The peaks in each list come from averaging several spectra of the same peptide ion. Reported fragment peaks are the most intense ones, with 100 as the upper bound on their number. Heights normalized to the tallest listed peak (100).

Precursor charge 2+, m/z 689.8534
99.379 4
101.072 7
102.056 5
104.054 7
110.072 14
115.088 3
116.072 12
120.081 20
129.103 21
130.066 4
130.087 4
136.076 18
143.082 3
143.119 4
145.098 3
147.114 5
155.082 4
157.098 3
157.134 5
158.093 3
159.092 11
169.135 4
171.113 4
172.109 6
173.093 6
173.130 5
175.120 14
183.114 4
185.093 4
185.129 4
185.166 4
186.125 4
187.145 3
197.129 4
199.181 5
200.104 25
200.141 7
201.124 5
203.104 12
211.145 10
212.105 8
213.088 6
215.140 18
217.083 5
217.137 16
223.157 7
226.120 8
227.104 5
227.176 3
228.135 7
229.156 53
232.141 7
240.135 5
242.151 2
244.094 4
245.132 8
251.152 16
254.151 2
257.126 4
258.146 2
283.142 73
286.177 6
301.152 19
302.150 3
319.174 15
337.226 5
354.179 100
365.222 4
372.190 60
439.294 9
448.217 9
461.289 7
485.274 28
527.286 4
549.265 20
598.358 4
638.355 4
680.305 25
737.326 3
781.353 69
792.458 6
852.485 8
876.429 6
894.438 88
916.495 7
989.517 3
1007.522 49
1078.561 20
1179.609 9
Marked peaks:
y1: 175.12
y2: 232.14
y3: 319.17
y4: 448.22
y5: 549.27
y6: 680.31
y7: 781.35
y8: 894.44
y9: 1007.52
y10: 1078.56
y11: 1179.61
b2: 200.10
b3: 301.15
b4: 372.19
b5: 485.27
b6: 598.36
y1-17: 158.09
y3-17: 302.15
y8-18: 876.43
y9-18: 989.52
b3-18: 283.14
b4-18: 354.18
a2: 172.11
internal TA-28: 145.10
internal TA-18: 155.08
internal AI-28: 157.13
internal TA: 173.09
internal VT-28: 173.13
internal VT-18: 183.11
internal AI: 185.13
internal IT-28: 187.15
internal IT-18: 197.13
internal II-28: 199.18
internal VT: 201.12
internal IT: 215.14
internal ES: 217.08
internal II: 227.18
internal TAI: 286.18
immonium E: 102.06
immonium M: 104.05
Candidate: (+43.01)-GVTAIITMTESGR
ID confidence: high, 99%
Bonds covered: 11 of 12
Protein match: Pyruvate kinase II (pykA, P21599)
Location: 378-390
Species: Escherichia coli
Residues whose order the peaks leave open: G1-V2

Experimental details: Organism(s): Escherichia coli. The fragments were produced by HCD.